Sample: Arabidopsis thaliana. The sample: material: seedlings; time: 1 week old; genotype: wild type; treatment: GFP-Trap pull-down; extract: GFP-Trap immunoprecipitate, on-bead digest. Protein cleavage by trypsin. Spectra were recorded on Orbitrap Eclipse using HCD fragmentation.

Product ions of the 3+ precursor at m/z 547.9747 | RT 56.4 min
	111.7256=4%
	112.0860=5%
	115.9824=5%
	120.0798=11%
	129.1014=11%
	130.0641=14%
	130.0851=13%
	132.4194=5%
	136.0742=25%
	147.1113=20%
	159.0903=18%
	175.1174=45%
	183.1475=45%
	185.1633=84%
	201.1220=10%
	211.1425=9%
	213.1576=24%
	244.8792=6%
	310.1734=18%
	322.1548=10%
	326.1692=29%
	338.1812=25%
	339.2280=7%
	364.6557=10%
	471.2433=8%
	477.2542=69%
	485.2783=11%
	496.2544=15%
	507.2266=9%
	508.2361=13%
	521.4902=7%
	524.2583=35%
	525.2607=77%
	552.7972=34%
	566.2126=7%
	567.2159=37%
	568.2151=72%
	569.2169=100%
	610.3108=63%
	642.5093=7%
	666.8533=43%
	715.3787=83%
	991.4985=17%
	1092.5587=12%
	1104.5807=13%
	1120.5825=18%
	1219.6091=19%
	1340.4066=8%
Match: LVPLDLGNRPAWYK
Probability: 0.99
Competing matches: -
Share of listed intensity explained: 49%
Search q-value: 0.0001
Observed mass: 1640.902 Da
Residues the ladder does not order: L1-V2, G7-A11
Fragment assignments:
- R-NH3 immonium, 112.0860
- y1-H2O, 129.1014
- y1-NH3, 130.0851
- Y immonium, 136.0742
- y1, 147.1113
- W immonium, 159.0903
- a2, 185.1633
- b2, 213.1576
- y2, 310.1734
- internal PLD, 326.1692
- y12^3, 477.2542
- y3, 496.2544
- y9^2, 552.7972
- y10^2, 610.3108
- y11^2, 666.8533
- y12^2, 715.3787
- y8, 991.4985
- y9, 1104.5807
- y10, 1219.6091